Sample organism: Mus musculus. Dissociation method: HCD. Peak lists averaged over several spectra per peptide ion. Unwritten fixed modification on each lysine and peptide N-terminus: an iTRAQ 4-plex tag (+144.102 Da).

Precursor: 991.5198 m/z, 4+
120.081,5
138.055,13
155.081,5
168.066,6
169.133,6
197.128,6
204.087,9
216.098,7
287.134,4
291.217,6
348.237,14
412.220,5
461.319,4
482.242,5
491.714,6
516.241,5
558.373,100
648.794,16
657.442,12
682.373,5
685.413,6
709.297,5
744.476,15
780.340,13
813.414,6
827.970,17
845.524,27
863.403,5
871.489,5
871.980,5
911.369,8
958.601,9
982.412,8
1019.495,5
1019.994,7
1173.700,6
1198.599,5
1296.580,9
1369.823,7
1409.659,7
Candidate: ATS(+79.97)GPAAMASQVLTQSAQIALSPGMPVSQLTSVPLGK
Confidence in the match: 0.75
Also possible: AT(+79.97)SGPAAMASQVLTQSAQIALSPGMPVSQLTSVPLGK [0.25]
These differ only in where the modification sits.
Protein match: Glucocorticoid modulatory element-binding protein 2 (Gmeb2, P58929); Protein's organism: Mus musculus
Peaks accounted for (top candidate): 291.217 is y1 +K | 348.237 is y2 +G | 461.319 is y3 +L | 558.373 is y4 +P | 657.442 is y5 +V | 744.476 is y6 +S | 845.524 is y7 +T | 958.601 is y8 +L | 1173.700 is y10 +SQ | 1369.823 is y12 +PV | 685.413 is y12^2+ | 827.970 is y15^2+ +PGM | 871.489 is y16^2+ +S | 709.297 is b6 | 780.340 is b7 +A | 911.369 is b8 +M | 982.412 is b9 +A | 1296.580 is b12 +SQV | 1409.659 is b13 +L | 682.373 is b7-H3PO4 | 813.414 is b8-H3PO4 | 1198.599 is b12-H3PO4 | 155.081 is int GP | 169.133 is int PV-CO | 197.128 is int PV | 216.098 is int SQ | 287.134 is int ASQ | 412.220 is int PVSQ | 482.242 is int PGMPV | 871.980 is y16^2+ M+1